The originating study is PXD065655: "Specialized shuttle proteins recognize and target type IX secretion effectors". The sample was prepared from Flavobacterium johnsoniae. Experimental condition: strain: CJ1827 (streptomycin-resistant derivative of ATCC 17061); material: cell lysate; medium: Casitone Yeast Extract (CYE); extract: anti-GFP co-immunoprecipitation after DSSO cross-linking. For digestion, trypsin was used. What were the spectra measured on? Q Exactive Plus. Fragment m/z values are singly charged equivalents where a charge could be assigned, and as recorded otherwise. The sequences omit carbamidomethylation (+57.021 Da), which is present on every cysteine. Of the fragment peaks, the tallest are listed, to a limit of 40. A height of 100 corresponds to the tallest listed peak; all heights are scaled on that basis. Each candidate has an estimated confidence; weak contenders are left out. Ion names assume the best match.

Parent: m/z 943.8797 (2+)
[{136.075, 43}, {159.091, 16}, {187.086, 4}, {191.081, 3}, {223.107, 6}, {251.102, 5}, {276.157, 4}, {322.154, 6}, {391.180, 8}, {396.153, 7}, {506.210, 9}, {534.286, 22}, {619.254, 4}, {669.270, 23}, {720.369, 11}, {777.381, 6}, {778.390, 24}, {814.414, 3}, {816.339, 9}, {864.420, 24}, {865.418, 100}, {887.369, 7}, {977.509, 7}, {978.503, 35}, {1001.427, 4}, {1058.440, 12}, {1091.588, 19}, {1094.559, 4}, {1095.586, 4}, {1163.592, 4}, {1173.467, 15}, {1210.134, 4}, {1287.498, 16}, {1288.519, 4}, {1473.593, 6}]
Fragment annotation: 276.157 [y2 +EK], 391.180 [y3 +D], 506.210 [y4 +D], 669.270 [y5 +Y], 816.339 [y6 +F], 887.369 [y7 +A], 1001.427 [y8 +N], 1058.440 [y9 +G], 1173.467 [y10 +D], 1287.498 [y11 +N], 1473.593 [y12 +W], 251.102 [b2 +YS], 396.153 [b3-18], 223.107 [a2], 136.075 [Imm-Y], 159.091 [Imm-W]
Hits:
* YSYWNDGNAFYDDEK, 99%
Modifications: none
Formula: C86H107N19O30
Theoretical neutral mass: 1885.7431 Da
Error: +0.9 ppm
Matched intensity: 40%
Cleavages seen: 12 of 14
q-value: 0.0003
Measured neutral mass: 1885.745 Da
Order taken from the database: Y1-S2, E14-K15